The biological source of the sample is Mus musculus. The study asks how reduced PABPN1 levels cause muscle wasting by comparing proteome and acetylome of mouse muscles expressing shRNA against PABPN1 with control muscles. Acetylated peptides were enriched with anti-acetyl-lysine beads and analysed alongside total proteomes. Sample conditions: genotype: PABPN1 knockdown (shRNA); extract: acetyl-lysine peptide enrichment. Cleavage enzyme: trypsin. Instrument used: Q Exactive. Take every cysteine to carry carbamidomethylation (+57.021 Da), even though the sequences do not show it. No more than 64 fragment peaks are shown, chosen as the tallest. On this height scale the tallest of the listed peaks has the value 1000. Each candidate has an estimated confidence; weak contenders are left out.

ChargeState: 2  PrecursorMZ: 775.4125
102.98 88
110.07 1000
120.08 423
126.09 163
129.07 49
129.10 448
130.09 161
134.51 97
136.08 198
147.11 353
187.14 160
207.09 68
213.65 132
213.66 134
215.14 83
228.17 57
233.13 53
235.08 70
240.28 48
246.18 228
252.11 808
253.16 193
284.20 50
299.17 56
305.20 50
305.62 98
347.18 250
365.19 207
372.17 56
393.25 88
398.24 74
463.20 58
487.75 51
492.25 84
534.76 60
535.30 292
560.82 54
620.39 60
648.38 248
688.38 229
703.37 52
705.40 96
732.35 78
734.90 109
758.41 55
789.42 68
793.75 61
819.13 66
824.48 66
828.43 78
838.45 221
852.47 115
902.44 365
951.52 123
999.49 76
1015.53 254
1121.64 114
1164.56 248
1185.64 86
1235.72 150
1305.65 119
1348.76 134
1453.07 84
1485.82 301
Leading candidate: HNLK[+42.0106]LGFM[+15.9949]SAFVK [confident]
Modifications: acetylation on K4 and oxidation on M8 | Calculated mass: 1548.8123 Da | Share of listed intensity explained: 67% | Species: Mus musculus | Neutral mass: 1548.810 Da | Stretches of unproven order: H1-N2, M8-A10
Labelled peaks:
147.11: y1
246.18: y2
393.25: y3
902.44: y8
1015.53: y9
1185.64: y10
252.11: b2
365.19: b3
535.30: b4
648.38: b5
705.40: b6
852.47: b7
129.10: y1-H2O
130.09: y1-NH3
228.17: y2-H2O
838.45: y8-CH4SO
951.52: y9-CH4SO
1121.64: y10-CH4SO
1348.76: y12-CH4SO
235.08: b2-NH3
347.18: b3-H2O
688.38: b6-NH3
534.76: b9-H2O^2
620.39: a5
824.48: a7
284.20: LK[+42.0106] internal
398.24: NLK[+42.0106] internal
110.07: H immonium
120.08: F immonium
126.09: K(ac)-NH3 immonium